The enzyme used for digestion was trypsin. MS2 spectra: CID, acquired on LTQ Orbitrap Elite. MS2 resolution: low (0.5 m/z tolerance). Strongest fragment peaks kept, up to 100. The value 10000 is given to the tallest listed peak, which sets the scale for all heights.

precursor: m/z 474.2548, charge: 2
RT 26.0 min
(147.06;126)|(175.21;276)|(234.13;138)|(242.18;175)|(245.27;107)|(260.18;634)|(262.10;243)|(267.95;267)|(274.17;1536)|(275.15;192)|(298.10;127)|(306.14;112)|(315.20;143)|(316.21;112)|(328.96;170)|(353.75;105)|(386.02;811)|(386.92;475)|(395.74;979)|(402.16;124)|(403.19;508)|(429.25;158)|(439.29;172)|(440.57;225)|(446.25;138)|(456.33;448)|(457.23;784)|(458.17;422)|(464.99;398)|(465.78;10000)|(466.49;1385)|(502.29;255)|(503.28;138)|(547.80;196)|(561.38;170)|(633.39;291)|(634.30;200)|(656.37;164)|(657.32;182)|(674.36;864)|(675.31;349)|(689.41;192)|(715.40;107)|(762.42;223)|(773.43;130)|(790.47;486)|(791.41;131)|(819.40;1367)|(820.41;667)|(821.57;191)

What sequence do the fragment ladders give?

Precursor m/z 474.2548 at 2+ works out to 946.495 Da neutral mass.

y ions in order from the C-terminus, measured from water plus a proton (19.018):
y1 175.21: +156.19 = R
y2 274.17: +98.96 = V
y3 403.19: +129.02 = E
y4 502.29: +99.10 = V
y5 633.39: +131.10 = M
y6 762.42: +129.03 = E
y7 819.40: +56.98 = G
The last y ion falls 128.10 short of MH+, which corresponds to K/Q

The matched peptide reads KGEMVEVR and has a calculated mass of 946.491 Da. The mass differences alone cannot distinguish K from Q.

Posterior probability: 0.99
Labelled peaks: 175.21 y1 | 274.17 y2 | 403.19 y3 | 502.29 y4 | 633.39 y5 | 674.36 b6 | 675.31 b6 M+1 | 762.42 y6 | 819.40 y7 | 820.41 y7 M+1